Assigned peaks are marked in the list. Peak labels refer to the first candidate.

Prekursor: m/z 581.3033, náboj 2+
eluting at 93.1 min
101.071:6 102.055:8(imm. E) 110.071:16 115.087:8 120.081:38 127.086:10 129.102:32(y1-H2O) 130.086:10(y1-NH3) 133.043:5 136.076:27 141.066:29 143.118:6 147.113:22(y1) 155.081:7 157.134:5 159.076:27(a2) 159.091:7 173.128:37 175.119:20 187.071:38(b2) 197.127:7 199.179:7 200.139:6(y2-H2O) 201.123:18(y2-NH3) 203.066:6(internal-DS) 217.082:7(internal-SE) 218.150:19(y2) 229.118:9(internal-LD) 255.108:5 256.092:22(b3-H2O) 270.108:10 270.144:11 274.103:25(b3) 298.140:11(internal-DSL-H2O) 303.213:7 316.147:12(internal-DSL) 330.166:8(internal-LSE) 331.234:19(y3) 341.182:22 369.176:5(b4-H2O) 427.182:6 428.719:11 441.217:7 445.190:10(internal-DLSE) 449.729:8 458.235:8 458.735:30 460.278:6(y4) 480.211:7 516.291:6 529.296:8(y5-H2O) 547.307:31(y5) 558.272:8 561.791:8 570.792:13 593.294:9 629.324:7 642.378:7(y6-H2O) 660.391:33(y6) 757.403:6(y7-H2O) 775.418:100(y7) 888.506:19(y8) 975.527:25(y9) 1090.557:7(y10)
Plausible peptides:
  ADSLDLSELAK: firm, 99%
Mods: none
Precursor mass error: -0.4 ppm
Intensity explained: 57%
Bonds covered: 10 of 10
Neutral mass: 1160.592 Da
Order taken from the database: none

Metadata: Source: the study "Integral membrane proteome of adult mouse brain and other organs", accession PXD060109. Species: Mus musculus. Proteins were cut into peptides with trypsin.